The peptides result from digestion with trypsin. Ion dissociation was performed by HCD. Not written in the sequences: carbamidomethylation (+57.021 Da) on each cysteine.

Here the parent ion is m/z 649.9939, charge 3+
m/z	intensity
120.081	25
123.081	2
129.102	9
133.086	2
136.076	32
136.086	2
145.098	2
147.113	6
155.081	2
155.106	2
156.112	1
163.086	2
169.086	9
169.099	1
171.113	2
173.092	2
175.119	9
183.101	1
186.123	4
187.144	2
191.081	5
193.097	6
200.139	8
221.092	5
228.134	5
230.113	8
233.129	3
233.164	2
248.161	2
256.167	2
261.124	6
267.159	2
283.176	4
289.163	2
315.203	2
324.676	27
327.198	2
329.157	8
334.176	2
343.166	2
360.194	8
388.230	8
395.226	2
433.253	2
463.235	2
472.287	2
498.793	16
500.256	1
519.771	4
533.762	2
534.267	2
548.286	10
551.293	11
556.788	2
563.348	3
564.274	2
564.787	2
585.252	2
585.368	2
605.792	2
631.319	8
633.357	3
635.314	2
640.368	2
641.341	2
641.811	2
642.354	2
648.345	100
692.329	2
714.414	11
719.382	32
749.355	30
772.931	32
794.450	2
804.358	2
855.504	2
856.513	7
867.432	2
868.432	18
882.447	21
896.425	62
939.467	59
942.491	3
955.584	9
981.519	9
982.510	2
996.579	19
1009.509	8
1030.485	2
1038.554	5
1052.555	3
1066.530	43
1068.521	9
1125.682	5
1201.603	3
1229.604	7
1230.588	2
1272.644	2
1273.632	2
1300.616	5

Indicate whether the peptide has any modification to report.
Yes, the peptide bears deamidation on N4.

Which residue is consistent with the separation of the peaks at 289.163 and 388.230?
The gap equals 99.067 and corresponds to valine (V), which has a residue mass of 99.068.

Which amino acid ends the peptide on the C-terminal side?
Arginine [R].

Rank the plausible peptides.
{"RYLN[Deamidated]SGGFIGYAPYVNR": 0.99}

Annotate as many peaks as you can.
648.35: y5 | 896.43: b8 | 939.47: y8 | 1066.53: b10 | 136.08: Y immonium | 719.38: y6 | 749.36: b7 | 324.68: y5++ | 120.08: F immonium | 882.45: y7 | 868.43: a8 | 551.29: y4 | 548.29: b4 | 981.52: a9 | 175.12: y1 | 360.19: y6++ | 1009.51: b9 | 631.32: y5-NH3 | 388.23: y3 | 1229.60: b11 | 193.10: internal-GY-CO | 261.12: internal-PY | 221.09: internal-GY | 1300.62: b12 | 233.13: internal-PY-CO | 1052.56: y9 | 1201.60: a11 | 433.25: b3 | 534.27: y4-NH3 | 635.31: b5 | 171.11: internal-IG | 641.81: b12-H2O++ | 692.33: b6 | 289.16: y2 | 533.76: b10++ | 334.18: internal-IGY | 169.10: internal-AP

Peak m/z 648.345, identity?
That peak, m/z 648.345, is y5: the last 5 residues (PYVNR), charge 1+.

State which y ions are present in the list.
y1, y2, y3, y4, y5, y6, y7, y8 and y9.